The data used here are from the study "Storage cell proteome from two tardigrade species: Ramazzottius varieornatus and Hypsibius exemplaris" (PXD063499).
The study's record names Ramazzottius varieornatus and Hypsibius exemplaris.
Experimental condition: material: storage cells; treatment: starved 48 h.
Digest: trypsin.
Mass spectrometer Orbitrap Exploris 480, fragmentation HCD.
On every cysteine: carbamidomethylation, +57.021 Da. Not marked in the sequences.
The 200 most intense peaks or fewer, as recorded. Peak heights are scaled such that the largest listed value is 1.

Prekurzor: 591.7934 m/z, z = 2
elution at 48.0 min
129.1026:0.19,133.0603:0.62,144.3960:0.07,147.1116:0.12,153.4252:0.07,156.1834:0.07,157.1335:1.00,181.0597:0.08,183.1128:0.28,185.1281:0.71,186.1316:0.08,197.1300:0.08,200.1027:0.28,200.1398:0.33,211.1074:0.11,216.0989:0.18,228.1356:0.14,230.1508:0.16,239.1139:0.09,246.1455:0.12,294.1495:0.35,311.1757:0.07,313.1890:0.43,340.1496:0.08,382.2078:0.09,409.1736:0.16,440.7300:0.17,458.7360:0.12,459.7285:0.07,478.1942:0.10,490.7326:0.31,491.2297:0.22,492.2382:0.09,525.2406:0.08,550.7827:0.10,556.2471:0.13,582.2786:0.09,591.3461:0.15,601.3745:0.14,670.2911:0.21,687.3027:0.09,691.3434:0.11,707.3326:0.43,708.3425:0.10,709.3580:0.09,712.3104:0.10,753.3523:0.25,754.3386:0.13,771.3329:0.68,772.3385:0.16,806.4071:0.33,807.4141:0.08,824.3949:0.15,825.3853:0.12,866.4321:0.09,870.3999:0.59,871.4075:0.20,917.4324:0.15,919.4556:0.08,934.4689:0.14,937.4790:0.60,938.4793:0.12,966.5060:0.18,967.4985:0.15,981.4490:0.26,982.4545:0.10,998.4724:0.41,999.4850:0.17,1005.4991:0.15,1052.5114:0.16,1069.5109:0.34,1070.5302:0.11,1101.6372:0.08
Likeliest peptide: IAQVTNFDM[Oxidation]K - 99%
Chemical formula: C51H83N13O17S
Calculated mass: 1181.5751 Da
Precursor mass error: -2.4 ppm
Explained intensity: 57%
Bonds covered: 9 of 9
Protein: procollagen-proline 4-dioxygenase (RvY_06660-1, A0A1D1V2Q8)
Residues: 399-408
Species: Ramazzottius varieornatus
Precursor neutral mass: 1181.572 Da
Fragment annotation: y1-H2O (129.10), y1 (147.11), a2 (157.13), b2 (185.13), b2 13C (186.13), internal AQ (200.10), internal QV-CO (200.14), internal TN (216.10), internal QV (228.14), y2-CH4SO (230.15), y2 (294.15), b3 (313.19), y3 (409.17), internal TNFD (478.19), y8-H2O++ (490.73), y8-H2O++ 13C (491.23), y4 (556.25), y5 (670.29), y6 (771.33), y6 13C (772.34), y7-CH4SO (806.41), y7-CH4SO 13C (807.41), y7 (870.40), y7 13C (871.41), y8-CH4SO (934.47), y8-NH3 (981.45), y8-NH3 13C (982.45), y8 (998.47), y9-CH4SO (1005.50), y9 (1069.51)